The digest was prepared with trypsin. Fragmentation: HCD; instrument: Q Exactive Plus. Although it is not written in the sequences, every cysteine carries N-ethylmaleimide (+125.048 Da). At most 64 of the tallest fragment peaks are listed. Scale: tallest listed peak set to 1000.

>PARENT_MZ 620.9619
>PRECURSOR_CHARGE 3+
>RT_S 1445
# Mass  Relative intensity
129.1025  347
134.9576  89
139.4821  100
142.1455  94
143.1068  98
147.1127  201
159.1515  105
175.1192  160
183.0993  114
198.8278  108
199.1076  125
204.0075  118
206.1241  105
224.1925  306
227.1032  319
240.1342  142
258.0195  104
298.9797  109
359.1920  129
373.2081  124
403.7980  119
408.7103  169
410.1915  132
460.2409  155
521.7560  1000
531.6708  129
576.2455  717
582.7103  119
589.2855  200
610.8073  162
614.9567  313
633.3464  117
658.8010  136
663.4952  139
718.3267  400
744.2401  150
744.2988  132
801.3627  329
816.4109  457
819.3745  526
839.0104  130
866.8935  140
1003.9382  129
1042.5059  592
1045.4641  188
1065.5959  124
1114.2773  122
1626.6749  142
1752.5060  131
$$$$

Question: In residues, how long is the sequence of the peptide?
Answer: 16 residues.

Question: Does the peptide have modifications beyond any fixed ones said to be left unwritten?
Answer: No modification to report.

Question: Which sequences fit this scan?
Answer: KETTEETPEAEDKPEK (confidence 0.99)

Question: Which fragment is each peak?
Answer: 147.1127: y1, 373.2081: y3, 816.4109: y7, 408.7103: y7^2, 1042.5059: y9, 521.7560: y9^2, 866.8935: y15^2, 359.1920: b3, 460.2409: b4, 589.2855: b5, 718.3267: b6, 819.3745: b7, 410.1915: b7^2, 1045.4641: b9, 129.1025: y1-H2O, 240.1342: b2-H2O, 801.3627: b7-H2O, 614.9567: parent-H2O^3, 199.1076: internal-TP, 227.1032: internal-PE

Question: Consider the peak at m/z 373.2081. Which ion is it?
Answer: The peak at m/z 373.2081 comes from y3, that is, the last 3 residues (PEK), charge 1+.

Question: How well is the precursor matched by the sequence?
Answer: With a calculated m/z of 620.9618, the error comes to +0.1 ppm.

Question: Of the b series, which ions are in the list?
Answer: b3, b4, b5, b6, b7 and b9.